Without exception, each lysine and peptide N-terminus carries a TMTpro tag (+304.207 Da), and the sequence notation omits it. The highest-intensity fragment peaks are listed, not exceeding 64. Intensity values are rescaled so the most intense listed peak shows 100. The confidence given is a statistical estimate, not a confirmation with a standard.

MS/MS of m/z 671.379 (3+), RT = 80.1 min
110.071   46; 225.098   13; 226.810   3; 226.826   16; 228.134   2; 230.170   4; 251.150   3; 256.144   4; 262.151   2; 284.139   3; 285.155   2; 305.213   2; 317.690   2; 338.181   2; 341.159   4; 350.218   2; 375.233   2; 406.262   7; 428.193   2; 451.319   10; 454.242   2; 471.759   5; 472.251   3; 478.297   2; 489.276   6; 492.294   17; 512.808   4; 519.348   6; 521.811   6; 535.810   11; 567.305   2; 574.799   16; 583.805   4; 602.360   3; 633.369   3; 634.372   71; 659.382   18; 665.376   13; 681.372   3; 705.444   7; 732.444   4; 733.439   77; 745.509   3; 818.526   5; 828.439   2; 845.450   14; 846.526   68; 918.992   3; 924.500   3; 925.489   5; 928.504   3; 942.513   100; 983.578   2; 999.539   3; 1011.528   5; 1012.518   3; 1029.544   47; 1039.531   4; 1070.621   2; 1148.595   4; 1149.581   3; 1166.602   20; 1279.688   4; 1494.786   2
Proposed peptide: TIDVIHSPWGINLSR
Match confidence: 0.80
Other possibilities: TIDVLHSPWGINLSR - 0.20
The sequence fits with Ile and with Leu.
Neutral mass: 2011.115 Da
Assignments under the best match: imm. H = 110.071, int. HS = 225.098, int. IN = 228.134, int. IH = 251.150, int. PW-CO = 256.144, y2 = 262.151, int. PW = 284.139, int. GIN = 285.155, whole tag = 305.213, int. IHS = 338.181, int. PWG = 341.159, int. VIH = 350.218, y3 = 375.233, b1 = 406.262, int. SPWG = 428.193, int. PWGI = 454.242, y8^2 = 471.759, y4-NH3 = 472.251, y4 = 489.276, b6^2 = 492.294, b2 = 519.348, b7^2 = 535.810, y10-H2O^2 = 574.799, y10^2 = 583.805, y5 = 602.360, b3 = 634.372, y6 = 659.382, parent-H2O^3 = 665.376, y12-NH3^2 = 681.372, a4 = 705.444, b4 = 733.439, a5 = 818.526, y7-NH3 = 828.439, b5 = 846.526, y8-H2O = 924.500, y8-NH3 = 925.489, y8 = 942.513, b6 = 983.578, y9-H2O = 1011.528, y9-NH3 = 1012.518, y9 = 1029.544, b7 = 1070.621, y10-H2O = 1148.595, y10-NH3 = 1149.581, y10 = 1166.602, y11 = 1279.688

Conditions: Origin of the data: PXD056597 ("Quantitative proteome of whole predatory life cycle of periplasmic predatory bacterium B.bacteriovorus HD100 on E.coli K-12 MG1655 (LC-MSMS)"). Biological source: Bdellovibrio bacteriovorus HD100. Sample conditions: strain: HD100 and K-12 MG1655; material: cell pellet; genotype: wild type; medium: Ca/HEPES buffer. The proteins underwent trypsin digestion. Measurements were performed with Orbitrap Fusion Lumos as the instrument.